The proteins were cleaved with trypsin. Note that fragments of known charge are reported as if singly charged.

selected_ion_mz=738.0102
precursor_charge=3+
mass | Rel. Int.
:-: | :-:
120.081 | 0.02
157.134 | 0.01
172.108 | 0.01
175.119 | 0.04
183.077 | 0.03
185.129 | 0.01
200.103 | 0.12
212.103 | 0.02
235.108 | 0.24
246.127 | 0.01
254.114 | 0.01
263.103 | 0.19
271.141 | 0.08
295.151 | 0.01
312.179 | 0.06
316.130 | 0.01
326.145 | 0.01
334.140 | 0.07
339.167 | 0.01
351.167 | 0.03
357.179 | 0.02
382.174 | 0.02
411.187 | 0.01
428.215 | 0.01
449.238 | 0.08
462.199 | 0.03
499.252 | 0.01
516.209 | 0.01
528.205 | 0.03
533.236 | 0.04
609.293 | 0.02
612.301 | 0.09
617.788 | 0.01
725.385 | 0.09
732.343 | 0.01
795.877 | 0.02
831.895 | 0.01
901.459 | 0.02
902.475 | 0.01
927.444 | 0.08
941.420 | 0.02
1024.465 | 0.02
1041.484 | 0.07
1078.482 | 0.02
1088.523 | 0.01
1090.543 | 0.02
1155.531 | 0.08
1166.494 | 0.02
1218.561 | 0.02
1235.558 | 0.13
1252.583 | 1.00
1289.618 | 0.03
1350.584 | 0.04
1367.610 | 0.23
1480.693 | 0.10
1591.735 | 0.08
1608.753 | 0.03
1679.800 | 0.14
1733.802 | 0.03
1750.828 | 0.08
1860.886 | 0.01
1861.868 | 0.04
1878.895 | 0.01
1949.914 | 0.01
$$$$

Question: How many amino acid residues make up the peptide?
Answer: A total of 19 residues.

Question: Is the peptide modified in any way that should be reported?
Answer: No, there is none to report.

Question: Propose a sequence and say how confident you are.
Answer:
1. DFAQAAQLDPNNSDIYHHR (confidence 99%)

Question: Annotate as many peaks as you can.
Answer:
y10+: 1252.583
a2+: 235.108
y11+: 1367.610
b2+: 263.103
y14+: 1679.800
y10-NH3+: 1235.558
int AQ: 200.103
y12+: 1480.693
y4+: 612.301
y5+: 725.385
y13-NH3+: 1591.735
int AQA: 271.141
y15+: 1750.828
y3+: 449.238
y9+: 1155.531
y7+: 927.444
b3+: 334.140
y8+: 1041.484
y2+: 312.179
y1+: 175.119
y16-NH3+: 1861.868
y11-NH3+: 1350.584
b5+: 533.236
int PNNSD: 528.205
y13+: 1608.753
y15-NH3+: 1733.802
b4+: 462.199
imm. F: 120.081
int QLD: 357.179
y13-H2O++: 795.877
int PN: 212.103
y8-NH3+: 1024.465
int PNN: 326.145
y17+: 1949.914
b5-NH3+: 516.209
int AQLD: 428.215
y10-H2O++: 617.788
int AQ-CO: 172.108
y16-H2O+: 1860.886
y16+: 1878.895
y2-NH3+: 295.151
b3-H2O+: 316.130

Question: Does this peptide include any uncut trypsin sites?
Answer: It has none.

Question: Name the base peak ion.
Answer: m/z 1252.583 is labelled y10+, which refers to the last 10 residues (PNNSDIYHHR), charge 1+.

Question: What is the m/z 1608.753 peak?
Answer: The signal at m/z 1608.753 is annotated y13+: the last 13 residues (QLDPNNSDIYHHR), charge 1+.